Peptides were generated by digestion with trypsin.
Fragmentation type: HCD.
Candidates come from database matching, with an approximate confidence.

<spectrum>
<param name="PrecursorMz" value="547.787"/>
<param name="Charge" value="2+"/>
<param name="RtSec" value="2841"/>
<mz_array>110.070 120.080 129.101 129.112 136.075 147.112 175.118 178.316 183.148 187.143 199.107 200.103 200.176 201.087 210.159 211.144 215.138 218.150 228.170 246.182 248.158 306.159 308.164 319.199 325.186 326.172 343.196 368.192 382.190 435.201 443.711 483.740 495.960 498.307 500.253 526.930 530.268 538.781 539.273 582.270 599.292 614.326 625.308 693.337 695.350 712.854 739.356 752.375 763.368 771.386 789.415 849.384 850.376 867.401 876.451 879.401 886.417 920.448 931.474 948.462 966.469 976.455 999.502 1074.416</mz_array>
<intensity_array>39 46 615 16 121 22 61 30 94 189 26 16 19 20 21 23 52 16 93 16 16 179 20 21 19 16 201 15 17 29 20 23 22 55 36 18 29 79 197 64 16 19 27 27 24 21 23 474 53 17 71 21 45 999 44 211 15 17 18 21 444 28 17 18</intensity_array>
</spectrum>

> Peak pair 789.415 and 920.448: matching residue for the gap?
The two peaks differ by 131.033; this matches methionine (M), residue mass 131.040.

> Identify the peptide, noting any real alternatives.
KVN(deam)GIFEMR
Assignment confidence: high

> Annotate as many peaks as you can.
120.08 → Imm-F
129.11 → Imm-R
175.12 → y(1)
200.18 → a(2)
210.16 → b(2)-H2O
211.14 → b(2)-NH3
228.17 → b(2)
306.16 → y(2)
325.19 → b(3)-H2O
326.17 → b(3)-NH3
343.20 → b(3)
435.20 → y(3)
483.74 → y(8)++
538.78 → precursor-H2O++
539.27 → precursor-NH3++
582.27 → y(4)
695.35 → y(5)
752.38 → y(6)
789.42 → b(7)
849.38 → y(7)-H2O
850.38 → y(7)-NH3
867.40 → y(7)
920.45 → b(8)
948.46 → y(8)-H2O
966.47 → y(8)

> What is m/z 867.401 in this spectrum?
The signal at m/z 867.401 is annotated y(7): the last 7 residues (NGIFEMR), charge 1+.

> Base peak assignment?
The ion y(7) accounts for m/z 867.401: the last 7 residues (NGIFEMR), charge 1+.

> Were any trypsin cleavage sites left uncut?
1 found, after K1.

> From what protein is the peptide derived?
RHTO0S04e09010g1_1 (RHTO0S_04e09010g, A0A061AQ53, Rhodotorula toruloides), residues 35 to 43; number of other genes with the same peptide: 2.